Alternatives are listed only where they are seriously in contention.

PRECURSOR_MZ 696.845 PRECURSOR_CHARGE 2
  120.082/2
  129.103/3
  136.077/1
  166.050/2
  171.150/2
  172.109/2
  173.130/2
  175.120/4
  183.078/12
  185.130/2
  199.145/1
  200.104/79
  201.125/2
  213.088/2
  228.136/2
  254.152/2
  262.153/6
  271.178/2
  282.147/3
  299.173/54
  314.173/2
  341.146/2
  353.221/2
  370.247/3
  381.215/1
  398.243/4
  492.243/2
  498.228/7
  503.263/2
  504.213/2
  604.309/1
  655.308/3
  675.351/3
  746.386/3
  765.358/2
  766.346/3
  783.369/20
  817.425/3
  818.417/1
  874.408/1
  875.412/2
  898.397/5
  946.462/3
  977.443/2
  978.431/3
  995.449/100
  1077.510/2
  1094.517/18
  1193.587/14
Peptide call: AQVVPDQYTESR
ID confidence: 99%
Chemical formula: C59H93N17O22 | Bonds covered: 9 of 11
Ion assignments: 136.077 = imm(Y); 171.150 = VV-CO internal; 172.109 = a2; 175.120 = y1; 183.078 = b2-NH3; 199.145 = VV internal; 200.104 = b2; 213.088 = PD internal; 228.136 = QV internal; 262.153 = y2; 271.178 = a3; 282.147 = b3-NH3; 299.173 = b3; 341.146 = PDQ internal; 370.247 = a4; 381.215 = b4-NH3; 398.243 = b4; 492.243 = y4; 498.228 = y8^2; 504.213 = PDQY internal; 655.308 = y5; 765.358 = y6-H2O; 766.346 = y6-NH3; 783.369 = y6; 898.397 = y7; 977.443 = y8-H2O; 978.431 = y8-NH3; 995.449 = y8; 1094.517 = y9; 1193.587 = y10

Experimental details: Derived from Arabidopsis thaliana. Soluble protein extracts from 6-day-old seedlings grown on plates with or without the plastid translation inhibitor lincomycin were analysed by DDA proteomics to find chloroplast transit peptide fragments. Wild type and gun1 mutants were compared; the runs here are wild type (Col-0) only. Enzymatic digestion was performed using trypsin. The mass spectrometer was Q Exactive.